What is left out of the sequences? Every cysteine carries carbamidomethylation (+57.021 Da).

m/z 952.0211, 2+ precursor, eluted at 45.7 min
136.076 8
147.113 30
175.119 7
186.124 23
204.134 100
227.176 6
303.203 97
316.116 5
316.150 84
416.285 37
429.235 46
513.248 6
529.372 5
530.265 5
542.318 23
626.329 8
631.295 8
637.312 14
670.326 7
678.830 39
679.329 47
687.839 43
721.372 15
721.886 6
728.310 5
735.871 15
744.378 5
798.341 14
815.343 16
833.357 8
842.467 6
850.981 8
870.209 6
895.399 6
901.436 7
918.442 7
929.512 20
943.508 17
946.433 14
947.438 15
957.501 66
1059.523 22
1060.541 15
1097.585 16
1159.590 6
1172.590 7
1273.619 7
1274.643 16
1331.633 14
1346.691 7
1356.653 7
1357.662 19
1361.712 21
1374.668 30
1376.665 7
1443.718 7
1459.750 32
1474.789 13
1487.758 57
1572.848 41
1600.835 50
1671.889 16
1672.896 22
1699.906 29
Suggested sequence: SDLLLSGRDW[+15.9949]NTLIVGK [75%] or other [25%]
Measured neutral mass: 1902.028 Da
Peak identities: 147.113 = y1 +K; 204.134 = y2 +G; 303.203 = y3 +V; 416.285 = y4 +I; 529.372 = y5 +L; 1361.712 = y12; 1474.789 = y13 +L; 850.981 = y15^2 +LL; 316.150 = b3 +SDL; 429.235 = b4 +L; 542.318 = b5 +L; 842.467 = b8 +SGR; 957.501 = b9 +D; 1273.619 = b11 +W[+15.9949]N; 637.312 = b11^2; 1374.668 = b12 +T; 687.839 = b12^2; 1487.758 = b13 +L; 744.378 = b13^2; 1600.835 = b14 +I; 1699.906 = b15 +V; 186.124 = y2-H2O; 929.512 = y8-NH3; 1356.653 = b12-H2O; 678.830 = b12-H2O^2; 679.329 = b12-NH3^2; 735.871 = b13-NH3^2; 1459.750 = a13; 1572.848 = a14; 943.508 = precursor-NH3^2; 227.176 = internal LL

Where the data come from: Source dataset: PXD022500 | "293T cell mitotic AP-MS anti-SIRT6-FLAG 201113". Species: Homo sapiens. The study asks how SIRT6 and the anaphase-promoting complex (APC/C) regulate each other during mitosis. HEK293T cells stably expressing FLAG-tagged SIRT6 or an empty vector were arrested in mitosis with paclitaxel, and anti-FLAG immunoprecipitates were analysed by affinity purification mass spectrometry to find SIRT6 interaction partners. Conditions of this sample: strain: HEK293T; material: cells; treatment: paclitaxel (mitotic arrest); time: mitosis; medium: DMEM with 10% fetal bovine serum; extract: anti-FLAG immunoprecipitation, in-gel digest. Digestion protease: trypsin. Instrument: Q Exactive HF (fragmentation by HCD).